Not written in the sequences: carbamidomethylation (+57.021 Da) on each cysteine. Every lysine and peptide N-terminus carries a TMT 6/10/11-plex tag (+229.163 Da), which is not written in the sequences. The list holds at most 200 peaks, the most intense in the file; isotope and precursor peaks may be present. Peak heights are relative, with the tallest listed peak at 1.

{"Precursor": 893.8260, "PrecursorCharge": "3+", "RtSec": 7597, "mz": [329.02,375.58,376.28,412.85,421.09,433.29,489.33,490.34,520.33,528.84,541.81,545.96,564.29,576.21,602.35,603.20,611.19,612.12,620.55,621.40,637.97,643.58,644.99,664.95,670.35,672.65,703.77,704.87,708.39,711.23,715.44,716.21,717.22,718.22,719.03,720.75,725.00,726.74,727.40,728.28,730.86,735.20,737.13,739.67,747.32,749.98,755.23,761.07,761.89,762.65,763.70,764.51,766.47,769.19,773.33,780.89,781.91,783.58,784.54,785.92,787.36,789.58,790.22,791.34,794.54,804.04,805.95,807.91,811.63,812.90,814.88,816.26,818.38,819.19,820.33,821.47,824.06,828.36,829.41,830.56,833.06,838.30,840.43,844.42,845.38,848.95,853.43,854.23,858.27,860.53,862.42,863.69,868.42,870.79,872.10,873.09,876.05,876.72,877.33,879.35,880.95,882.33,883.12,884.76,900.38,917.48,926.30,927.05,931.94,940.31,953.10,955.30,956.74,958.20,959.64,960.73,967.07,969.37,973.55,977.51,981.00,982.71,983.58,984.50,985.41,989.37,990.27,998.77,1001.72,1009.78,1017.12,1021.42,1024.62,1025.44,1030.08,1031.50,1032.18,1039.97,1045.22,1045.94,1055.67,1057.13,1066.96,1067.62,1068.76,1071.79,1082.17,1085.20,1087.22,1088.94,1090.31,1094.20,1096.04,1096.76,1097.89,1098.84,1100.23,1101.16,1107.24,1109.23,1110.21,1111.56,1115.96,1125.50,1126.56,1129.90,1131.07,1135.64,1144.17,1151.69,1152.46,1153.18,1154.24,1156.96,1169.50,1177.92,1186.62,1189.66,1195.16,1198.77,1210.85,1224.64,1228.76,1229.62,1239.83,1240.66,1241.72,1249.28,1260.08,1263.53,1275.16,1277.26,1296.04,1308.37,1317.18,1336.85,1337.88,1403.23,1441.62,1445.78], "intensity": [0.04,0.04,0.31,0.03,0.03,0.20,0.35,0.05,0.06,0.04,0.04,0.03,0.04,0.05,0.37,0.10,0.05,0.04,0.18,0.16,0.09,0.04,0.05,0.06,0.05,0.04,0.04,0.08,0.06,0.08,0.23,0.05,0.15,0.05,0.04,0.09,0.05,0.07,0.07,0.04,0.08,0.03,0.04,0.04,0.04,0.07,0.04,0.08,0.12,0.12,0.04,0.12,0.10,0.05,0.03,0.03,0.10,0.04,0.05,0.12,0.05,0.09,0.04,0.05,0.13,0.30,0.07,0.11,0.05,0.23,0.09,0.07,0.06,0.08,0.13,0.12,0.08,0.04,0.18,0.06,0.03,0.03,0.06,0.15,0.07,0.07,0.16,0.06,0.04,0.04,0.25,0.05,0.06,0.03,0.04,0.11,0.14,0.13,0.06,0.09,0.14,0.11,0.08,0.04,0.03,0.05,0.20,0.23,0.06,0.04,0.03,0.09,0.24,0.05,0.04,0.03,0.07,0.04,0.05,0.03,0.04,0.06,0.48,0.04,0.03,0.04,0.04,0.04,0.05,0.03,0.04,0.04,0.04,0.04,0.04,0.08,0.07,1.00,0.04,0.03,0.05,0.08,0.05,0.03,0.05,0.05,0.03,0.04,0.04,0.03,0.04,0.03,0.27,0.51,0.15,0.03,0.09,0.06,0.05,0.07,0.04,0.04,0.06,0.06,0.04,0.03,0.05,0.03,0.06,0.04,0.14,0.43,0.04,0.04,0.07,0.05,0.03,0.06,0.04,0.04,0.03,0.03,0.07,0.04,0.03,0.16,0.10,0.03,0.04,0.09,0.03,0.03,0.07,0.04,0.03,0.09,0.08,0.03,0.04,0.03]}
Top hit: IQSHEEGDDPDATVQLLILK [very strong]
PTMs: only the fixed ones
Elemental formula: C112[13C]8H197N27[15N]2O39
Mass error: +1.1 ppm
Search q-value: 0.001
Protein's organism: Paratrimastix pyriformis
Observed mass: 2678.456 Da
Residues whose order the peaks leave open: I1-D8, P10-A12
Peak assignments: b17 2+ 1039.97, y3 602.35, y2 489.33, y1 376.28, b13-H2O 2+ 804.04, b18 2+ or y18-H2O 2+ 1096.04, b14 2+ 862.42, y6 956.74, y4 715.44, b13 2+ 812.90, b15 2+ 926.30, b14-H2O 2+ 853.43, b9 1240.66, b19 2+ 1152.46, b12 2+ 762.65, y3 iso1 603.20, b9 iso1 1241.72, y11 2+ 720.75, b8 1125.50, y7 1055.67, y2 iso1 490.34, b8 iso1 1126.56

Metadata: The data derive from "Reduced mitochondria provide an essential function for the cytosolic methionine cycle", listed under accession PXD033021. This sample is of Paratrimastix pyriformis origin. Conditions of this sample: material: cells; tmt channels: differential centrifugation subcellular fractions (LOPIT). The enzyme used for digestion was trypsin. Acquisition details: instrument Orbitrap Fusion, fragmentation CID. MS2 resolution: low (0.5 m/z tolerance).